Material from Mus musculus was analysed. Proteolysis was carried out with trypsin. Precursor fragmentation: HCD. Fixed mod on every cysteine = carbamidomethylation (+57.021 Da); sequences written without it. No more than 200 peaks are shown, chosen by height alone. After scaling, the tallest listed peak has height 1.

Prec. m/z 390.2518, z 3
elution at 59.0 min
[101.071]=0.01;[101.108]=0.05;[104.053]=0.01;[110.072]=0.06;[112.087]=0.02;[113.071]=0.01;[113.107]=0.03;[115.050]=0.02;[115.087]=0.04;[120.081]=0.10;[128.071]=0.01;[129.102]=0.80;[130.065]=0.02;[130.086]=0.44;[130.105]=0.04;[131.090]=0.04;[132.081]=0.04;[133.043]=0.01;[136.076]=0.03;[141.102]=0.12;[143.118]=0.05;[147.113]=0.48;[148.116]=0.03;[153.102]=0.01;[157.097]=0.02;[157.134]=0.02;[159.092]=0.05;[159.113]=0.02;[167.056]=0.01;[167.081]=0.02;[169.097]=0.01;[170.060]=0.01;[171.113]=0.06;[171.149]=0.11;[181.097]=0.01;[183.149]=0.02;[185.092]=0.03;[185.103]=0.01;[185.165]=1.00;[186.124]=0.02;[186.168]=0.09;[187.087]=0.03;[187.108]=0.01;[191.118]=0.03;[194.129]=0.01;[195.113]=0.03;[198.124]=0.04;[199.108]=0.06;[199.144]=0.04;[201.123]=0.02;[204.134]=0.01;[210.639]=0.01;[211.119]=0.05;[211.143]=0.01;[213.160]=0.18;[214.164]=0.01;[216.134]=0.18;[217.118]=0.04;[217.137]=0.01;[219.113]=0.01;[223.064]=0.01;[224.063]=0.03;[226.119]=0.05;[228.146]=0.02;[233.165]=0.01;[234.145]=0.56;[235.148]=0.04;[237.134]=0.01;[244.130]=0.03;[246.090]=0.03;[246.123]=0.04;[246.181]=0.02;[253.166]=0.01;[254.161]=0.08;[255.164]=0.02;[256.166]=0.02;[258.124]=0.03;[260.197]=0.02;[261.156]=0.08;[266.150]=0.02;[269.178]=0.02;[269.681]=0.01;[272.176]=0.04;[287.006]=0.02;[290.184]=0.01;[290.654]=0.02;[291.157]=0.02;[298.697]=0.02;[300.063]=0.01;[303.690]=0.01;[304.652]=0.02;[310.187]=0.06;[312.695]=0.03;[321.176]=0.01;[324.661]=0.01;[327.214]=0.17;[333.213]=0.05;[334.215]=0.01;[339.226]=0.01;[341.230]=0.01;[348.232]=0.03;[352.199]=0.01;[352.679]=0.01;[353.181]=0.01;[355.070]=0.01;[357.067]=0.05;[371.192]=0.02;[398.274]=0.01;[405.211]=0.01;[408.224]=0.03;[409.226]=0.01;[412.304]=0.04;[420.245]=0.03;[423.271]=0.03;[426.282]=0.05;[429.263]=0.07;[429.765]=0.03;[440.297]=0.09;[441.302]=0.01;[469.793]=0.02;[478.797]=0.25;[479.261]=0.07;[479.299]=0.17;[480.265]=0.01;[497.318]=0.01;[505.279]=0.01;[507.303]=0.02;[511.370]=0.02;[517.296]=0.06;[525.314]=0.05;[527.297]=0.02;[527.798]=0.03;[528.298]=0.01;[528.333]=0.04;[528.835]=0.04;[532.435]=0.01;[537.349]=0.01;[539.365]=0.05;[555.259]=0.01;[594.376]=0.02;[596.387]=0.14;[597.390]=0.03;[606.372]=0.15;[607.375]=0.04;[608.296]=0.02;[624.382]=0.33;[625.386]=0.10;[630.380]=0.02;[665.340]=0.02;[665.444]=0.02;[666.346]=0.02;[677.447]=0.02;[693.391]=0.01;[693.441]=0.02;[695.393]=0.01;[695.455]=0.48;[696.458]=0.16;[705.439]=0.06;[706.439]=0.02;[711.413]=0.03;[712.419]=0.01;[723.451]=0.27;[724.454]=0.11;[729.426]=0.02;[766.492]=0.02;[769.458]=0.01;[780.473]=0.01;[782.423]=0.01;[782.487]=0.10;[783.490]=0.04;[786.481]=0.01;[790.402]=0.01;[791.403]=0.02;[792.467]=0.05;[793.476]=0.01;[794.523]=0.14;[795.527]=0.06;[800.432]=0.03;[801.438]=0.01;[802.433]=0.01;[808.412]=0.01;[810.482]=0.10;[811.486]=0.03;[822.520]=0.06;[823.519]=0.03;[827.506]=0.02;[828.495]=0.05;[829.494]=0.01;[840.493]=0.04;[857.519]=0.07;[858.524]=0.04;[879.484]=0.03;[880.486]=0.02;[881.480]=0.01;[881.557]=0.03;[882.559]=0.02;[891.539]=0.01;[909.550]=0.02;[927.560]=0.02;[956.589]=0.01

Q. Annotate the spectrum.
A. 147.113 is y1+ +K | 234.145 is y2+ +S | 333.213 is y3+ +V | 420.245 is y4+ +S | 517.296 is y5+ +P | 630.380 is y6+ +L | 786.481 is y7+ +R | 857.519 is y8+ +A | 429.263 is y8++ | 956.589 is y9+ +V | 478.797 is y9++ | 528.333 is y10++ +V | 213.160 is b2+ +LV | 539.365 is b5+ +VAR | 129.102 is y1-H2O+ | 130.086 is y1-NH3+ | 216.134 is y2-H2O+ | 217.118 is y2-NH3+ | 769.458 is y7-NH3+ | 840.493 is y8-NH3+ | 469.793 is y9-H2O++ | 185.165 is a2+ | 511.370 is a5+ | 327.214 is int(VAR) | 341.230 is int(ARL) | 371.192 is int(PSVS) | 426.282 is int(VVAR) | 440.297 is int(VARL) | 101.108 is immonium K | 112.087 is immonium R-NH3 | 130.105 is y1-H2O+ isotope | 131.090 is y1-NH3+ isotope | 148.116 is y1+ isotope | 186.168 is a2+ isotope | 214.164 is b2+ isotope | 217.137 is y2-H2O+ isotope | 235.148 is y2+ isotope | 334.215 is y3+ isotope | 429.765 is y8++ isotope | 441.302 is int(VARL) isotope | 479.299 is y9++ isotope | 528.835 is y10++ isotope | 858.524 is y8+ isotope

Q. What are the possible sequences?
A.
  LVVARLPSVSK (99%)

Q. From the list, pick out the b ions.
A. b2 and b5.